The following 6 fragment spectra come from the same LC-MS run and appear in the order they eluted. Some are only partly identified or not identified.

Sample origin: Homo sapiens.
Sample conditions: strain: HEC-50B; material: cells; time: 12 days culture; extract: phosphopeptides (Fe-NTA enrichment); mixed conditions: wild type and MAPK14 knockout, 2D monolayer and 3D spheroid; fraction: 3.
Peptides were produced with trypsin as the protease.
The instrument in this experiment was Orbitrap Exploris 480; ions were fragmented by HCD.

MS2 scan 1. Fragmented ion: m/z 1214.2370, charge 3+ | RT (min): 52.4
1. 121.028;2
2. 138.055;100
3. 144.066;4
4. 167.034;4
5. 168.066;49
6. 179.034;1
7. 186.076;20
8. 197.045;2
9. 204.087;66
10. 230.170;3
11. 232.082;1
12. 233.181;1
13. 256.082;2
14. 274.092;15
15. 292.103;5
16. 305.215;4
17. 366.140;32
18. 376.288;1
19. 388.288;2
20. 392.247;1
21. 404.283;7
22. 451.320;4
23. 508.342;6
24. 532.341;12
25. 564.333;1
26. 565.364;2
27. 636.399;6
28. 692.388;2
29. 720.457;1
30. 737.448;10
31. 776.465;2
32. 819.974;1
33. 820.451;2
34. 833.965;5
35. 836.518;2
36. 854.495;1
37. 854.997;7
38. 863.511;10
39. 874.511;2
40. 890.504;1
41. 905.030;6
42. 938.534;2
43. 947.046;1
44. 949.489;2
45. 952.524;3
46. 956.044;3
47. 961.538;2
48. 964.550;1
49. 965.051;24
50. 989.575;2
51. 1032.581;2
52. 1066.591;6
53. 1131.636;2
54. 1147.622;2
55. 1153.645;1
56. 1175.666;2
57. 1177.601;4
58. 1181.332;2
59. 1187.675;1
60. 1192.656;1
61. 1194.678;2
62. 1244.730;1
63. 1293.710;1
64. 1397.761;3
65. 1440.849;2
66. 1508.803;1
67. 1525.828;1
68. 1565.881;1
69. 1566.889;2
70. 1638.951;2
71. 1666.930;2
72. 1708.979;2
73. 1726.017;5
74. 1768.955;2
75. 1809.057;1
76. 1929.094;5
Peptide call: (+304.21)-VQPFN(+1913.68)VTQGK(+304.21) with an M+1 precursor (confidence 0.90)
Share of listed intensity explained: 80%
Interpreted peaks: 138.055 [HexNAc fragment oxonium], 144.066 [HexNAc fragment oxonium], 168.066 [HexNAc-2H2O oxonium], 186.076 [HexNAc-H2O oxonium], 204.087 [HexNAc oxonium], 274.092 [NeuAc-H2O oxonium], 292.103 [NeuAc oxonium], 305.215 [whole tag], 366.140 [HexHexNAc oxonium], 376.288 [a1], 404.283 [b1], 451.320 [y1], 508.342 [y2], 532.341 [b2], 636.399 [y3], 737.448 [y4], 776.465 [b4], 836.518 [y5], 863.511 [Y0++], 890.504 [b5], 965.051 [Y1++], 989.575 [b6], 1066.591 [Y2++], 1147.622 [Y3++], 1194.678 [y8], 1726.017 [Y0], 1929.094 [Y1]

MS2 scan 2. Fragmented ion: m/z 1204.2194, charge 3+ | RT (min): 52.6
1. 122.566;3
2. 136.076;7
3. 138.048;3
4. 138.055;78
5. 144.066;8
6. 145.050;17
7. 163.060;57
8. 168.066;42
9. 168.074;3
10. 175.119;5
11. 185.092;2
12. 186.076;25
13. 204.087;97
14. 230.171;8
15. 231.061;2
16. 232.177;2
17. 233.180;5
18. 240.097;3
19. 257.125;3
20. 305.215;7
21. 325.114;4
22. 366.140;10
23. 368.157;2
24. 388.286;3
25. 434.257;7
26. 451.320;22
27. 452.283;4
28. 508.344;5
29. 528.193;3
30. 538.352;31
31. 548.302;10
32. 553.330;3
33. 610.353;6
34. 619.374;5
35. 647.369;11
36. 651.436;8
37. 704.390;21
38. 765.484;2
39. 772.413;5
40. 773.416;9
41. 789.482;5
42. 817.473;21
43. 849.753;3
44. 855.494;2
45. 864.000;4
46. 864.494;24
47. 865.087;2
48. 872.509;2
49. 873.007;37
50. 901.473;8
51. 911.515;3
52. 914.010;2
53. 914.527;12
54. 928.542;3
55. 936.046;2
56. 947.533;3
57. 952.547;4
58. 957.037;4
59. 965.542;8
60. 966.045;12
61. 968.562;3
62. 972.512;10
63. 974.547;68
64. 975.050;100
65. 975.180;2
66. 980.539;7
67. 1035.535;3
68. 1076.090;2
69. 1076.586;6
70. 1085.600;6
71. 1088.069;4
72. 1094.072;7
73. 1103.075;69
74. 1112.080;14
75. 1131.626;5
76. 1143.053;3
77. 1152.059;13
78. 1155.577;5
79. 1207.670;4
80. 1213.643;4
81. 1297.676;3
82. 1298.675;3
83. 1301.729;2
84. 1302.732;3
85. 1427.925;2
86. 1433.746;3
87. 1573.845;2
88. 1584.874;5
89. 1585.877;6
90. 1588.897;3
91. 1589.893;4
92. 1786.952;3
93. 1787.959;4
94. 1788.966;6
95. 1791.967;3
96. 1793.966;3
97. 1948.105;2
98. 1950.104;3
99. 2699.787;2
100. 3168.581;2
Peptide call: (+304.21)-ENVGIYN(+1864.63)LSK(+304.21) with an M+1 precursor (confidence 0.90)
Share of listed intensity explained: 59%
Interpreted peaks: 136.076 [imm. Y], 138.055 [HexNAc fragment oxonium], 144.066 [HexNAc fragment oxonium], 168.066 [HexNAc-2H2O oxonium], 186.076 [HexNAc-H2O oxonium], 204.087 [HexNAc oxonium], 305.215 [whole tag], 366.140 [HexHexNAc oxonium], 434.257 [b1], 451.320 [y1], 528.193 [Hex2HexNAc oxonium], 538.352 [y2], 548.302 [b2], 619.374 [a3], 647.369 [b3], 651.436 [y3], 704.390 [b4], 765.484 [y4], 789.482 [a5], 817.473 [b5], 873.007 [Y0++], 911.515 [y5-NH3], 928.542 [y5], 952.547 [a6], 974.547 [Y1++], 975.050 [Y1++ isotope], 980.539 [b6], 1076.090 [Y2++], 1076.586 [Y2++ isotope], 1207.670 [b8], 1948.105 [Y1]

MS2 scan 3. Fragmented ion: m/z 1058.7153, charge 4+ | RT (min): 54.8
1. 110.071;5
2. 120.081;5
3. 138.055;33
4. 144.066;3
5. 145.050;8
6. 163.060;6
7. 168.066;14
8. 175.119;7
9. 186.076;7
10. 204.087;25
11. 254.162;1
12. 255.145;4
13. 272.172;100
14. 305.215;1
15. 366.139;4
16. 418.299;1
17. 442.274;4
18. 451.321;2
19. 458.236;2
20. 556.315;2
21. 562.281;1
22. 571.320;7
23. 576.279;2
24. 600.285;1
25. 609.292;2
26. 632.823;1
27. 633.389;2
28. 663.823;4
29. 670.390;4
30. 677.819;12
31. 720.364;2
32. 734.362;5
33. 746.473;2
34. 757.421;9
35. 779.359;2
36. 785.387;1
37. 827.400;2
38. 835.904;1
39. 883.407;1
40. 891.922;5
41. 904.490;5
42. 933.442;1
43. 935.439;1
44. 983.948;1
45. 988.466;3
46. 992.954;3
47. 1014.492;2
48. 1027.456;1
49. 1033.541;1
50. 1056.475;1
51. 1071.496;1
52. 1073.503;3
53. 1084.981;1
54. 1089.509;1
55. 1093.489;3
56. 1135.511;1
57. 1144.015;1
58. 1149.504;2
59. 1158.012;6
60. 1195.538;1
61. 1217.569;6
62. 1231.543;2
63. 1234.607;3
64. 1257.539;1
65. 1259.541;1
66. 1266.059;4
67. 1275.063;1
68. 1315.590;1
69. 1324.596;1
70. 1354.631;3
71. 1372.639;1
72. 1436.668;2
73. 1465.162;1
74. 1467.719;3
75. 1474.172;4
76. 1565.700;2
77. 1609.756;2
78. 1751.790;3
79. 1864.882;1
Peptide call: not identified

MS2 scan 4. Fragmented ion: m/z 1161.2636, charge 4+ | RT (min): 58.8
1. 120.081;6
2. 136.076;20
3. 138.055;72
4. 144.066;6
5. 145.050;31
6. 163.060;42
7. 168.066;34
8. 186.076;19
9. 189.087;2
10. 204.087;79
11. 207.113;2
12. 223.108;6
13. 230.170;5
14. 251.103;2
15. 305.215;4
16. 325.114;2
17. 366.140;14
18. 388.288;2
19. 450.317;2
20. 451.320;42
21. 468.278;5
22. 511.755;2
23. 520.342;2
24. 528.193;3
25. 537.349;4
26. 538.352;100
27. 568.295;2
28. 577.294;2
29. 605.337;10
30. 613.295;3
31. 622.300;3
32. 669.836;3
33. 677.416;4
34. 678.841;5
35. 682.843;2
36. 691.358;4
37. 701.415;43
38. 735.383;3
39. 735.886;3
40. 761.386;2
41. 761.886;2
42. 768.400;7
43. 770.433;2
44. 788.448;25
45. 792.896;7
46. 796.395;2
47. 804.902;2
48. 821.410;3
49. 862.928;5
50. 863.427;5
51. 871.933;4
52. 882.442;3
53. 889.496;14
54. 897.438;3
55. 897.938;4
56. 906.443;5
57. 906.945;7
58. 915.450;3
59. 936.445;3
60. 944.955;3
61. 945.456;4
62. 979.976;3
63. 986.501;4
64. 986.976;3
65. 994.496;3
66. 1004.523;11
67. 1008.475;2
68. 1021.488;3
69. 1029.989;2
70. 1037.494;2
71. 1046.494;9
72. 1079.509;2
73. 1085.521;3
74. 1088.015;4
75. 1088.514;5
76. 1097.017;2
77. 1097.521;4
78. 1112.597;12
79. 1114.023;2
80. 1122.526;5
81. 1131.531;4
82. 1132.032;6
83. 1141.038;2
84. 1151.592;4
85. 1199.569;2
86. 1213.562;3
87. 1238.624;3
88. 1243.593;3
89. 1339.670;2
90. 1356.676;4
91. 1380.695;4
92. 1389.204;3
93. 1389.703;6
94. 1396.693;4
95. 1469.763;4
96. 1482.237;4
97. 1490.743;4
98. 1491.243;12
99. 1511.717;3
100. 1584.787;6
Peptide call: (+304.21)-YHYN(+1864.63)GTLLDGTSFDTSYSK(+304.21) (confidence 0.90)
Share of listed intensity explained: 69%
Interpreted peaks: 120.081 [imm. F], 136.076 [imm. Y], 138.055 [HexNAc fragment oxonium], 144.066 [HexNAc fragment oxonium], 168.066 [HexNAc-2H2O oxonium], 186.076 [HexNAc-H2O oxonium], 189.087 [int TS], 204.087 [HexNAc oxonium], 223.108 [int SY-CO], 251.103 [int SY], 305.215 [whole tag], 366.140 [HexHexNAc oxonium], 451.320 [y1], 468.278 [b1], 511.755 [b6-H2O++], 520.342 [y2-H2O], 528.193 [Hex2HexNAc oxonium], 538.352 [y2], 568.295 [b7-H2O++], 605.337 [b2], 682.843 [b9-NH3++], 691.358 [b9++], 701.415 [y3], 761.386 [b11-H2O++], 761.886 [b11-NH3++], 768.400 [b3], 770.433 [y4-H2O], 788.448 [y4], 804.902 [b12-H2O++], 882.442 [b4], 889.496 [y5], 936.445 [b14-NH3++], 944.955 [b14++], 945.456 [b14++ isotope], 1004.523 [y6], 1029.989 [b16-H2O++], 1151.592 [y7], 1238.624 [y8], 1339.670 [y9], 1389.204 [Y0++], 1389.703 [Y0++ isotope], 1396.693 [y10], 1490.743 [Y1++], 1491.243 [Y1++ isotope], 1511.717 [y11]

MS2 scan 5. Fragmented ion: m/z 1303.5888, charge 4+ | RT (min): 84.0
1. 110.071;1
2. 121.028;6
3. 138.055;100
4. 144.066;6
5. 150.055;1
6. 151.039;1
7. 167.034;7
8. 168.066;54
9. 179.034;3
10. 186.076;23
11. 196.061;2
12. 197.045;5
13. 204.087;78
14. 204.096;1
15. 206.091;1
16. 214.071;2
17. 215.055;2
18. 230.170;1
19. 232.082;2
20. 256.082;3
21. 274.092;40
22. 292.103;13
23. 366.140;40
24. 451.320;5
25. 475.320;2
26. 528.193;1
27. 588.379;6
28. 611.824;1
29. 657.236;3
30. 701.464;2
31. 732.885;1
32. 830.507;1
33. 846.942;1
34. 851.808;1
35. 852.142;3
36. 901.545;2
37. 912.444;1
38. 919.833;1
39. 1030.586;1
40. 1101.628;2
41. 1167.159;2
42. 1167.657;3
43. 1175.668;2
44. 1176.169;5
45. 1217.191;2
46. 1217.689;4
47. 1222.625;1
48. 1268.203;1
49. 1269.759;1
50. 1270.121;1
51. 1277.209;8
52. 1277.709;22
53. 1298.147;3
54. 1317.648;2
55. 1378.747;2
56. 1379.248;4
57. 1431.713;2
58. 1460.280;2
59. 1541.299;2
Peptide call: (+304.21)-GLGFN(+2861.00)LTELAEAEIHK(+304.21) (confidence 0.90)
Share of listed intensity explained: 86%
Interpreted peaks: 110.071 [imm. H], 138.055 [HexNAc fragment oxonium], 144.066 [HexNAc fragment oxonium], 168.066 [HexNAc-2H2O oxonium], 186.076 [HexNAc-H2O oxonium], 204.087 [HexNAc oxonium], 274.092 [NeuAc-H2O oxonium], 292.103 [NeuAc oxonium], 366.140 [HexHexNAc oxonium], 451.320 [y1], 475.320 [b2], 528.193 [Hex2HexNAc oxonium], 588.379 [y2], 657.236 [HexHexNAcNeuAc oxonium], 701.464 [y3], 830.507 [y4], 851.808 [Y1+++], 852.142 [Y1+++ isotope], 901.545 [y5], 1030.586 [y6], 1101.628 [y7], 1175.668 [Y0++], 1176.169 [Y0++ isotope], 1277.209 [Y1++], 1277.709 [Y1++ isotope], 1378.747 [Y2++], 1379.248 [Y2++ isotope]

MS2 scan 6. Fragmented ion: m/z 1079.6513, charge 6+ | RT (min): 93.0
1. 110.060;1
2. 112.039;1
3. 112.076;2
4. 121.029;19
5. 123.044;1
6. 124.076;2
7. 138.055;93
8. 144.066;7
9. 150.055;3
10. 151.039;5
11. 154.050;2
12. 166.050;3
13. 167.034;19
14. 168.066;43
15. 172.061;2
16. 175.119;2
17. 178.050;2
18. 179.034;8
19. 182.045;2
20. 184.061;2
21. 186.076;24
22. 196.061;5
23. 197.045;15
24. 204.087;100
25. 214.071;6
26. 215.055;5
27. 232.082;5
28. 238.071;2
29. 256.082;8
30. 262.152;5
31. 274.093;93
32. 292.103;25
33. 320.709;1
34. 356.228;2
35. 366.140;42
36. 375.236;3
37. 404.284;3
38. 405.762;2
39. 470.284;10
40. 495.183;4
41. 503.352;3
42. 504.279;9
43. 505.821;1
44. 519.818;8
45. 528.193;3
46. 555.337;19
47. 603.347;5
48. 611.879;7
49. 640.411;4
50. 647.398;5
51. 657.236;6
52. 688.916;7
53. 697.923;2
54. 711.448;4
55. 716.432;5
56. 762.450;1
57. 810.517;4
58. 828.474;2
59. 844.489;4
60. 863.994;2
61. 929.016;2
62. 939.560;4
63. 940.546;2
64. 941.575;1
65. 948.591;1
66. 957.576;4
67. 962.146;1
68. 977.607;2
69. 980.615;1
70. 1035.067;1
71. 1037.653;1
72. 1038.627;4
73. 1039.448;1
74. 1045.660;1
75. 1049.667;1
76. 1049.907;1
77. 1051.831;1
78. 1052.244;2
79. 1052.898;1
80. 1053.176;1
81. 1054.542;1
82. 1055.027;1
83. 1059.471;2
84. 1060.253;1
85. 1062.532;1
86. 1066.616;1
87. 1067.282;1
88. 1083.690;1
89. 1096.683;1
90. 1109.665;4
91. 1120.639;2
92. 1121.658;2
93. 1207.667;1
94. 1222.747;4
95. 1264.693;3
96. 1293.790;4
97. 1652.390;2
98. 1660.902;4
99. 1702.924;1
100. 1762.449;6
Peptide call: (+304.21)-VVHAVEVALATFNAESN(+3152.10)GSYLQLVEISR (confidence 0.90)
Share of listed intensity explained: 78%
Interpreted peaks: 138.055 [HexNAc fragment oxonium], 144.066 [HexNAc fragment oxonium], 168.066 [HexNAc-2H2O oxonium], 175.119 [y1], 186.076 [HexNAc-H2O oxonium], 204.087 [HexNAc oxonium], 262.152 [y2], 274.093 [NeuAc-H2O oxonium], 292.103 [NeuAc oxonium], 320.709 [b3++], 356.228 [b4++], 366.140 [HexHexNAc oxonium], 375.236 [y3], 404.284 [b1], 405.762 [b5++], 470.284 [b6++], 503.352 [b2], 504.279 [y4], 519.818 [b7++], 528.193 [Hex2HexNAc oxonium], 555.337 [b8++], 603.347 [y5], 611.879 [b9++], 640.411 [b3], 647.398 [b10++], 657.236 [HexHexNAcNeuAc oxonium], 688.916 [b11-H2O++], 697.923 [b11++], 711.448 [b4], 716.432 [y6], 762.450 [b12-H2O++], 810.517 [b5], 828.474 [b13++], 844.489 [y7], 863.994 [b14++], 939.560 [b6], 940.546 [y8-NH3], 957.576 [y8], 1038.627 [b7], 1109.665 [b8], 1120.639 [y9], 1207.667 [y10], 1222.747 [b9], 1264.693 [y11], 1293.790 [b10], 1660.902 [Y0++], 1762.449 [Y1++]